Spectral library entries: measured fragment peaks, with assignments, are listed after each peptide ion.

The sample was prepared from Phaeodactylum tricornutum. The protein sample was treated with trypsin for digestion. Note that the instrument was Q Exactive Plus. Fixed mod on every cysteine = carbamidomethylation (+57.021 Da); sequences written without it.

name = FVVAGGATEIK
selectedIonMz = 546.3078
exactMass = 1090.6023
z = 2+
Mass	int (%)	label
84.045	8	immonium E-H2O
84.081	15	immonium K-NH3
86.097	63	immonium L/I
87.056	3
101.071	5
102.055	5	immonium E
104.053	4
110.071	8
112.087	4
115.086	4
116.070	4
120.080	89	immonium F
129.102	26	y_1-H2O
130.086	6	y_1-NH3
131.081	7
136.075	12
143.117	13	internal VA-CO
147.112	10	y_1
157.133	6
158.092	6
159.076	6
171.112	8	internal VA
171.148	5	internal VV-CO
175.118	20
183.112	3
185.128	4
185.164	3
197.127	3
199.143	3	internal VV
201.122	5
213.087	4	internal TE-H2O
219.148	100	a_2
231.095	3	internal TE
247.143	56	b_2
253.165	4
257.123	3	internal AGGA
260.196	11	y_2
269.123	4
272.171	8
289.132	5
306.158	83
340.160	3
346.211	8	b_3
371.226	4	y_3-H2O
389.237	3	y_3
398.166	6
416.175	5
428.257	3
469.201	6
487.211	5
490.285	6	y_4
497.233	3
568.268	4
586.280	5
600.299	3
618.344	4	y_6
663.307	4
670.386	5
675.364	25	y_7
713.428	6
746.400	30	y_8
785.411	42
802.381	3
845.468	29	y_9
Match confidence: 99%

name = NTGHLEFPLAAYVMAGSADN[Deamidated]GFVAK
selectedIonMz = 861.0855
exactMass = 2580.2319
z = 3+
Mass	int (%)	label
183.148	26
185.164	9
187.144	8
191.118	9
197.127	18
199.180	14
200.139	15	y_2-H2O
201.122	22	y_2-NH3
211.143	20
212.102	47
215.138	15
218.149	35	y_2
228.134	9
233.164	16
235.144	16
243.132	28
244.164	17
263.138	9
317.217	20	y_3
325.186	59
329.180	8
439.272	9
448.715	40	b_8++
464.286	15	y_4
505.258	34	b_9++
521.307	39	y_5
540.775	61	b_10++
541.277	79	b_10++ iso1
576.294	55	b_11++
576.794	76	b_11++ iso1
586.278	8
603.296	18
636.324	32
637.336	19
649.814	8
652.306	17	b_6
653.301	9
658.326	20
751.359	24	y_7
784.410	15
799.370	52	b_7
822.400	14	y_8
823.394	16
831.413	26
909.428	16	y_9
966.445	55	y_10
994.464	38
1009.505	9	b_9
1022.511	40
1023.518	100
1037.481	40	y_11
1038.498	28
1039.483	14
1065.510	55
1080.546	28	b_10
1135.585	8
1136.592	17
1151.581	71	b_11
1152.587	76	b_11 iso1
1168.525	27	y_12
1169.534	27	y_12 iso1
1178.595	46
1314.648	16	b_12
1315.642	23	b_12 iso1
Match confidence: 99%